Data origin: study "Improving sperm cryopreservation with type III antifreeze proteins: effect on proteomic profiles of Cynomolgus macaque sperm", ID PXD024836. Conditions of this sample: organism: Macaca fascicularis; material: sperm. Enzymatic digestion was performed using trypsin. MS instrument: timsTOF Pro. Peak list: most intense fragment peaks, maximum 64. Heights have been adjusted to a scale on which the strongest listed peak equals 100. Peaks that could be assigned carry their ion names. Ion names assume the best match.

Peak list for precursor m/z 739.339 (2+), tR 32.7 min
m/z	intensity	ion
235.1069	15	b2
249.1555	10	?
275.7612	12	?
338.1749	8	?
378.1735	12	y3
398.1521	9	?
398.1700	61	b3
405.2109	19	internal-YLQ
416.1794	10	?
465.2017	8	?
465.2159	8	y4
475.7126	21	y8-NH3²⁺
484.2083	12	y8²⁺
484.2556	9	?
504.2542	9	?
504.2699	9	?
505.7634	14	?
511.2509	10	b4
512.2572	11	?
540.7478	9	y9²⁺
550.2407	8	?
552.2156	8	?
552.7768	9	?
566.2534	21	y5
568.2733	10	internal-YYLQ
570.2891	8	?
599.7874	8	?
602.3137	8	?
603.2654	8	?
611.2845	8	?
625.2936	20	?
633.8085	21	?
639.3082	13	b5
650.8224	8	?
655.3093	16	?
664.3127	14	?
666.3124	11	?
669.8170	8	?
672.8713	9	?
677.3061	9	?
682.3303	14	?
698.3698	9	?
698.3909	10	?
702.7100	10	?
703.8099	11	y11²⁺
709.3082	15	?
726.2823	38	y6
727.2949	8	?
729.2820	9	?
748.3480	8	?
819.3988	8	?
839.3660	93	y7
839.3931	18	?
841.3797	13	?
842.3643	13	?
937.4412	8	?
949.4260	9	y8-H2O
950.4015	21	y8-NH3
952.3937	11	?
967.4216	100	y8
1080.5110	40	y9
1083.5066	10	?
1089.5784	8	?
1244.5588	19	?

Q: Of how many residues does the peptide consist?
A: 12 residues.

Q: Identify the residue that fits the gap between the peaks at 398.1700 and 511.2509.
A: gap=113.0809; residue=leucine or isoleucine (L/I); residue mass=113.0841

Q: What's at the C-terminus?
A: K, lysine.

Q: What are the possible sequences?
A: AYYLQLC[Carbamidomethyl]TSAC[Carbamidomethyl]K 0.99

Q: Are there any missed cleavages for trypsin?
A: No, none.